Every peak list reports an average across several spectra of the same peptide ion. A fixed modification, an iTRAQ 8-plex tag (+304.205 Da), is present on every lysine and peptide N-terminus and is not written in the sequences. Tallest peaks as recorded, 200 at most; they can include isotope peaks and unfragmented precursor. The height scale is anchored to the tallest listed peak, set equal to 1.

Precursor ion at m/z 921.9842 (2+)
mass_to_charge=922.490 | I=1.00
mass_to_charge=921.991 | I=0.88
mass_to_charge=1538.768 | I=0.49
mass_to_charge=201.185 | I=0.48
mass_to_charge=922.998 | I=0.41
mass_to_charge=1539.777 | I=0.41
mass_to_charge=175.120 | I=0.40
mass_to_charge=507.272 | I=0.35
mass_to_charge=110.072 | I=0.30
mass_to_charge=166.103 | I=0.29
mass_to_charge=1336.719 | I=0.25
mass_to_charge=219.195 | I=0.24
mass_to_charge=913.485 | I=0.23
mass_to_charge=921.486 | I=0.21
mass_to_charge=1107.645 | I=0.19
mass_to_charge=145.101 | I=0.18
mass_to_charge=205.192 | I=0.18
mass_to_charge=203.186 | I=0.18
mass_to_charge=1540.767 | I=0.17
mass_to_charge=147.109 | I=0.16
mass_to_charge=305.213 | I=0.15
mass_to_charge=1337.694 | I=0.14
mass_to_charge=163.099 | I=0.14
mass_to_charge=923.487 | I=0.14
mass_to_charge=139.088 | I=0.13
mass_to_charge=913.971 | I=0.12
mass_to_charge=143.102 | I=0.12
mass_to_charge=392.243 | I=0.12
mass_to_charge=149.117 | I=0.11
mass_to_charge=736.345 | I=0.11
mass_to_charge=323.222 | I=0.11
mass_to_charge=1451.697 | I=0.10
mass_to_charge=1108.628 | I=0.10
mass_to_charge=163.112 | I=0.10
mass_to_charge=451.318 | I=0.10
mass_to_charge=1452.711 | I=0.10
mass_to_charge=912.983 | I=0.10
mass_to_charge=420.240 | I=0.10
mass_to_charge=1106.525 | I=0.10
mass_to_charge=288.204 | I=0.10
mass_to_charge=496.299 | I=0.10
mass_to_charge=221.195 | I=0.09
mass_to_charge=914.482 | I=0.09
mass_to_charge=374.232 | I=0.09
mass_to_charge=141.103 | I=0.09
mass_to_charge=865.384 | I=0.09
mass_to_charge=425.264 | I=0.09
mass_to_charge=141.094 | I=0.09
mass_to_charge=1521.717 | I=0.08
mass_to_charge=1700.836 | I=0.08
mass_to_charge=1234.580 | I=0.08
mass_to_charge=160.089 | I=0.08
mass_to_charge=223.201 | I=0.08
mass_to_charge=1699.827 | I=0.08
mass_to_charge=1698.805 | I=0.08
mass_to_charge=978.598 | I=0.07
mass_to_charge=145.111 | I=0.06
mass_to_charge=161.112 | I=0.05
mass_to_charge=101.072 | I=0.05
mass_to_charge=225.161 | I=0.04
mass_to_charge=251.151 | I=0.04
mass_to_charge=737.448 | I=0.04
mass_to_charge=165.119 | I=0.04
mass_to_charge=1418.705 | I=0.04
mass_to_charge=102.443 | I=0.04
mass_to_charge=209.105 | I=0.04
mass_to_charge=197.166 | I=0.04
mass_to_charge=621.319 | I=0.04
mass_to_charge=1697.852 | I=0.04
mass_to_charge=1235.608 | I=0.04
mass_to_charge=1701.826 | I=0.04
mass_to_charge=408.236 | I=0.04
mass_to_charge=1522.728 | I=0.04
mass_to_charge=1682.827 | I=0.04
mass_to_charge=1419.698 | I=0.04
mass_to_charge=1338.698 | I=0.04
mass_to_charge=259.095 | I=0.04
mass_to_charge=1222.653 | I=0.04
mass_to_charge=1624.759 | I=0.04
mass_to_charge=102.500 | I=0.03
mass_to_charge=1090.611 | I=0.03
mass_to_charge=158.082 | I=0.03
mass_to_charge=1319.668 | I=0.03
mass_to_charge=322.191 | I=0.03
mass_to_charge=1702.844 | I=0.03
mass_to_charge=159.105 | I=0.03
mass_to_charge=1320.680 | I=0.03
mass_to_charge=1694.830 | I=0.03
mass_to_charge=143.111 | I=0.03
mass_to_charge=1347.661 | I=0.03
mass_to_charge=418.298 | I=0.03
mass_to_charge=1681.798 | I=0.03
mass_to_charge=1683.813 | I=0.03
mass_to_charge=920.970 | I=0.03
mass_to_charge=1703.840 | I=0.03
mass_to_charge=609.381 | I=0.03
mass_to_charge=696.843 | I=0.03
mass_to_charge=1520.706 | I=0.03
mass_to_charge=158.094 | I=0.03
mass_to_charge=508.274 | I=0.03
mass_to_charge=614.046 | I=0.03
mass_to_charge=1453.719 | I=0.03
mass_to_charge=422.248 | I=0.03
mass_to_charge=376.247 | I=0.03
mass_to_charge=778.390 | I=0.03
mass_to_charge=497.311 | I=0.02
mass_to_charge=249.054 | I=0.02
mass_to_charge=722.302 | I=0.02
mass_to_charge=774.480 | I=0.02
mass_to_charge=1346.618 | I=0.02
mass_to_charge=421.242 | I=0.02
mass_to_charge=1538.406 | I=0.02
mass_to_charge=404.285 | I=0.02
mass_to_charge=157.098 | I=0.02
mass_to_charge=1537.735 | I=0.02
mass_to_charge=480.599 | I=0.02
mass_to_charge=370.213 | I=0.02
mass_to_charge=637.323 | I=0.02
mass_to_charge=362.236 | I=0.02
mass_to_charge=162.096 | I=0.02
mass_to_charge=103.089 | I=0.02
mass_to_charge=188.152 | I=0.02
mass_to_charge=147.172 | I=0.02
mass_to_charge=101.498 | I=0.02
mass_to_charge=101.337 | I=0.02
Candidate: SDNDELQQIAHLR - secure, 99%
Chemical formula: C70[13C]7H127N24[15N]O27
Monoisotopic mass: 1841.9538 Da
Matched intensity: 58%
Bonds covered: 11 of 12
Source protein: Pyridoxine/pyridoxamine 5'-phosphate oxidase (pdxH, P0AFI7)
Position in protein: 2-14
Residues the ladder does not order: L6-Q7
Peak identities:
101.072 → imm(Q)
110.072 → imm(H)
158.094 → y1-NH3
175.120 → y1
209.105 → AH internal
251.151 → HL internal
288.204 → y2
305.213 → cleaved tag
322.191 → IAH internal
370.213 → LQQ internal
392.243 → b1
408.236 → y3-NH3
425.264 → y3
496.299 → y4
497.311 → y4 13C
507.272 → b2
508.274 → b2 13C
609.381 → y5
621.319 → b3
736.345 → b4
737.448 → y6
778.390 → b11++
865.384 → b5
912.983 → prec-H2O++
913.485 → prec-NH3++
913.971 → prec-NH3++ 13C
914.482 → prec-NH3++ 13C2
921.991 → prec++
922.490 → prec++ 13C
922.998 → prec++ 13C2
923.487 → prec++ 13C3
978.598 → y8
1090.611 → y9-NH3
1106.525 → b7
1107.645 → y9
1222.653 → y10
1234.580 → b8
1319.668 → y11-NH3
1320.680 → y11-NH3 13C
1336.719 → y11
1347.661 → b9
1418.705 → b10
1419.698 → b10 13C
1451.697 → y12
1452.711 → y12 13C
1453.719 → y12 13C2
1537.735 → b11-H2O
1538.768 → b11-NH3
1539.777 → b11-NH3 13C
1540.767 → b11-NH3 13C2

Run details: Sampled organism(s): Escherichia coli. Fragmentation used: HCD.